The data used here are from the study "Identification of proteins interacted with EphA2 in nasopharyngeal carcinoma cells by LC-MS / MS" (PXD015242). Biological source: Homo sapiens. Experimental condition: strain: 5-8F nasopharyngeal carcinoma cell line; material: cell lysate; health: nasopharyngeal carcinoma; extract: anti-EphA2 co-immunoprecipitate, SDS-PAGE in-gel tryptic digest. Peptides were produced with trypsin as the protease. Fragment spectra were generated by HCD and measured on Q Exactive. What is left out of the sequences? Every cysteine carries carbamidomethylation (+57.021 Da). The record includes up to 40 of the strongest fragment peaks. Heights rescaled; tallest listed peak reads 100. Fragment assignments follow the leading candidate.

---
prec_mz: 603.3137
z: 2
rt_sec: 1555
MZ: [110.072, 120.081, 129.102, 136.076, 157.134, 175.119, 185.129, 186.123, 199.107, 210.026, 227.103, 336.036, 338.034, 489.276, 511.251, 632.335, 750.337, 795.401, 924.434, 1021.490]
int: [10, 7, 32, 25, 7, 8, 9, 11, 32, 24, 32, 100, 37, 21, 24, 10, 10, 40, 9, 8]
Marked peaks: 136.076 is immonium Y, 157.134 is a2, 175.119 is y1, 185.129 is b2, 489.276 is y5, 511.251 is y9++, 632.335 is y6, 795.401 is y7, 924.434 is y8, 1021.490 is y9
Sequences that fit:
1. LAPEYE[Methyl]AAATR (confidence 0.90)
Modified residues: methylation on E6 | Molecular formula: C53H84N14O18 | Error: +3.4 ppm | Intensity explained: 35% | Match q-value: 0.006 | Measured neutral mass: 1204.613 Da